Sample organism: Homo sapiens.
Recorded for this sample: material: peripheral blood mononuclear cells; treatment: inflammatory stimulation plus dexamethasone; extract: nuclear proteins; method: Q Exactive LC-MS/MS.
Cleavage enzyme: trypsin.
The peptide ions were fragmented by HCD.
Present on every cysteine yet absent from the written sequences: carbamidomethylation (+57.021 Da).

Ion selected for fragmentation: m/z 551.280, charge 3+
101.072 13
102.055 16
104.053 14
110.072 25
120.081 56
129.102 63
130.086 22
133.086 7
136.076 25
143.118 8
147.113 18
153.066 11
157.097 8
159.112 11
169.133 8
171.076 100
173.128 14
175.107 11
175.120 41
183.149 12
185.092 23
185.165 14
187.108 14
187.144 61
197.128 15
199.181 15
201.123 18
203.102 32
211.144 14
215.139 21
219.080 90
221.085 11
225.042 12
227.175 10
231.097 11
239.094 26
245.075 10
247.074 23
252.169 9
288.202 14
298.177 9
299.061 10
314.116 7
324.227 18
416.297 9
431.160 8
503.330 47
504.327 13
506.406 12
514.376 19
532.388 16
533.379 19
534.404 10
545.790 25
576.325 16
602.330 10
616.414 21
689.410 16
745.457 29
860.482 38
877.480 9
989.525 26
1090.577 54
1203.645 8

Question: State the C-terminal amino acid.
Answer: R, that is, arginine.

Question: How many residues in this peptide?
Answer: 14 residues in total.

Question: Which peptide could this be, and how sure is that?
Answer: DMTTITEDEISKLR
Chance of being right: 0.99

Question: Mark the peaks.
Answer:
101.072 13 ?
102.055 16 imm(E)
104.053 14 imm(M)
110.072 25 ?
120.081 56 ?
129.102 63 ?
130.086 22 ?
133.086 7 ?
136.076 25 ?
143.118 8 ?
147.113 18 ?
153.066 11 ?
157.097 8 ?
159.112 11 ?
169.133 8 ?
171.076 100 ?
173.128 14 ?
175.107 11 ?
175.120 41 y1
183.149 12 ?
185.092 23 ?
185.165 14 ?
187.108 14 ?
187.144 61 ?
197.128 15 ?
199.181 15 ?
201.123 18 ?
203.102 32 ?
211.144 14 ?
215.139 21 ?
219.080 90 a2
221.085 11 ?
225.042 12 ?
227.175 10 ?
231.097 11 ?
239.094 26 ?
245.075 10 ?
247.074 23 b2
252.169 9 y4^2+
288.202 14 y2
298.177 9 ?
299.061 10 ?
314.116 7 ?
324.227 18 ?
416.297 9 y3
431.160 8 b4-H2O
503.330 47 y4
504.327 13 ?
506.406 12 ?
514.376 19 ?
532.388 16 ?
533.379 19 ?
534.404 10 ?
545.790 25 y9^2+
576.325 16 ?
602.330 10 y10^2+
616.414 21 y5
689.410 16 ?
745.457 29 y6
860.482 38 y7
877.480 9 ?
989.525 26 y8
1090.577 54 y9
1203.645 8 y10

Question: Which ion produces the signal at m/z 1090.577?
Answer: The ion y9 accounts for m/z 1090.577: the last 9 residues (TEDEISKLR), charge 1+.

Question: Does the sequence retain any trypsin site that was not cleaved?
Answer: Total missed: 1 (after K12).

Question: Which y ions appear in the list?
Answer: y1, y2, y3, y4, y5, y6, y7, y8, y9 and y10.